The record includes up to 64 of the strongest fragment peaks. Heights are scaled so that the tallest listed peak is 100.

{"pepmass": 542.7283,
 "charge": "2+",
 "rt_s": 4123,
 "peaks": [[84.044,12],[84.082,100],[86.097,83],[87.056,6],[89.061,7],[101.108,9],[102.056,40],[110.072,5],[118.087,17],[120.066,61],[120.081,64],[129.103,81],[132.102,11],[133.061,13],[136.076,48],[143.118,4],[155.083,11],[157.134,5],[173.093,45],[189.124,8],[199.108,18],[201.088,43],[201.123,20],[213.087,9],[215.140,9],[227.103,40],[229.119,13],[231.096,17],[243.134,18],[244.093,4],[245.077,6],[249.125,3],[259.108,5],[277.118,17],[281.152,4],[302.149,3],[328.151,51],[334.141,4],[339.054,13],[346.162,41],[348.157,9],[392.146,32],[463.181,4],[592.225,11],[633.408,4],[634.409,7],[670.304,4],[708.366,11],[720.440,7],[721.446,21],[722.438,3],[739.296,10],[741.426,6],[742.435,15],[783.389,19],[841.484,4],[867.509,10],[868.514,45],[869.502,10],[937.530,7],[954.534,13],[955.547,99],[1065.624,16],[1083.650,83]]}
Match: AEFEDFPET (confidence 0.98)
Modified residues: none
Elemental formula: C49H65N9O19
Calculated monoisotopic mass: 1083.4397 Da
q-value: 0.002
Source protein: Cysteine protease ATG4B (ATG4B, Q9Y4P1)
Position in protein: 14-22
Protein's organism: Homo sapiens
Neutral mass: 1083.442 Da
Residues whose order the peaks leave open: A1-E2, E4-D5, P7-E8
Ions assigned: 120.066 -> y1, 346.162 -> y3, 201.088 -> b2, 348.157 -> b3, 592.225 -> b5, 739.296 -> b6, 102.056 -> y1-H2O, 231.096 -> y2-H2O, 328.151 -> y3-H2O, 173.093 -> a2, 392.146 -> int. FED, 84.044 -> immonium E-H2O, 120.081 -> immonium F

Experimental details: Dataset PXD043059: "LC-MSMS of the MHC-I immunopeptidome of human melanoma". Sample: Homo sapiens. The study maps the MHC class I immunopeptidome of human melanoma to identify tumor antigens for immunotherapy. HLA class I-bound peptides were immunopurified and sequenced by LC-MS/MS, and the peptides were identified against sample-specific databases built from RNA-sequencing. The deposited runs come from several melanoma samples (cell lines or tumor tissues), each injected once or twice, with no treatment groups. Recorded for this sample: extract: MHC class I immunoprecipitated peptides. Undigested sample; no protease applied. The instrument used was orbitrap.